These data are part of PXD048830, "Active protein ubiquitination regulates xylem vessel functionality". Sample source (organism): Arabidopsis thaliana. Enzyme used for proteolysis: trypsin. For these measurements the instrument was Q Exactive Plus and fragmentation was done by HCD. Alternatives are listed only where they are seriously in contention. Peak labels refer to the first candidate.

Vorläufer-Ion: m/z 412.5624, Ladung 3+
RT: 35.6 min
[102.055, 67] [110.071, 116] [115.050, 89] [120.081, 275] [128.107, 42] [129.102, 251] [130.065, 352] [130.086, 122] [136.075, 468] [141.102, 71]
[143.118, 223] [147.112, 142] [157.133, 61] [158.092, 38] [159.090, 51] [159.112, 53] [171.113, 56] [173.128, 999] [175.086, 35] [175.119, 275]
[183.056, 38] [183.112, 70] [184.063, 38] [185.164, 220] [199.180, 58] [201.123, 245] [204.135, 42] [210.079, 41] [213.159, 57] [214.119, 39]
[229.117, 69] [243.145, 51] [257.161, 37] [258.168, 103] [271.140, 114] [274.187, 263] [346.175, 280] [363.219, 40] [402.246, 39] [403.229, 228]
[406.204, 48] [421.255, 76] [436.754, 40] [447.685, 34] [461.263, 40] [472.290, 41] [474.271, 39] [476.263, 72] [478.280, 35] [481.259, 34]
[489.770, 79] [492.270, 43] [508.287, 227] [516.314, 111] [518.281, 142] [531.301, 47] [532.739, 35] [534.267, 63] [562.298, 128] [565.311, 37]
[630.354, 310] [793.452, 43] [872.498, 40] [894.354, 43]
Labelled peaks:
ion	m/z
y1 +R	175.119
y2 +V	274.187
y3 +E	403.229
y4 +L	516.314
y5 +N	630.354
y6 +K(+114.04)	872.498
y6^2	436.754
y7^2 +Y	518.281
b2 +SI	201.123
y1-NH3	158.092
y2-NH3	257.161
b2-H2O	183.112
b3-H2O	346.175
a2	173.128
int. EV	229.117
E immonium	102.055
Y immonium	136.075
Match: SIYK(+114.04)NLEVR
How sure: 0.99
Modified residues: a diglycine remnant of ubiquitin on K4
Elemental formula: C54H90N16O17
Monoisotopic mass: 1234.6670 Da
Precursor mass error: -1.3 ppm
Intensity explained: 48%
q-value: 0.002
Order not shown by the fragments: S1-I2